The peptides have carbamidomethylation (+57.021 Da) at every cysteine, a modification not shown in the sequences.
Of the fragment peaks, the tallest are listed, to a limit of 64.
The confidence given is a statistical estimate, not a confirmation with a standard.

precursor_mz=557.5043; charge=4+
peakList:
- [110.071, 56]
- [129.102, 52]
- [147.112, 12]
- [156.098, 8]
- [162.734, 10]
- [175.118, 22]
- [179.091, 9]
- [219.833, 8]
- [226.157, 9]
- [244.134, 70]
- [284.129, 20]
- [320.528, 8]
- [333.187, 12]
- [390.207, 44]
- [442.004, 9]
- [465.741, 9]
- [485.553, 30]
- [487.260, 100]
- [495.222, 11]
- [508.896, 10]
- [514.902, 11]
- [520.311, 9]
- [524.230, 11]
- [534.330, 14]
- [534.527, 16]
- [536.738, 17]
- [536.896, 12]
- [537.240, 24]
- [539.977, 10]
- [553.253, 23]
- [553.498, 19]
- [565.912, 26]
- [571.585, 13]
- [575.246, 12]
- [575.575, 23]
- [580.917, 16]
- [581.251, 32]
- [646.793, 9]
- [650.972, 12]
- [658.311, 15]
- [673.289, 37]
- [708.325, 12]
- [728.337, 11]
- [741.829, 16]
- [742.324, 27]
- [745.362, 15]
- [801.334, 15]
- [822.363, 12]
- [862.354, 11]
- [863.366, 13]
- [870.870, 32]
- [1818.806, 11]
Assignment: SGGQAERDRDWSHSGNPGASR
Reliability: 90%
Next best: none found
Calculated monoisotopic mass: 2225.9911 Da
Matched intensity: 53%
Cleavages seen: 7 of 20
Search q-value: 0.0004
From protein: Non-structural maintenance of chromosomes element 3 homolog (NSMCE3, Q96MG7)
Neutral mass: 2225.988 Da
Interpreted peaks: 110.071 -> immonium H, 175.118 -> y1, 244.134 -> y5++, 333.187 -> y3, 390.207 -> y4, 487.260 -> y5, 536.738 -> b10++, 553.253 -> precursor-NH3++++, 553.498 -> precursor-NH3++++ isotope, 580.917 -> b16+++, 581.251 -> b16+++ isotope, 673.289 -> b12++, 728.337 -> y8-NH3, 741.829 -> b13++, 742.324 -> b13++ isotope, 745.362 -> y8, 862.354 -> b16-NH3++, 870.870 -> b16++

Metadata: Organism of origin: Homo sapiens. Experimental condition: treatment: untreated. The proteins underwent trypsin digestion. Mass spectrometer: Orbitrap Exploris 240. Fragmentation method: HCD.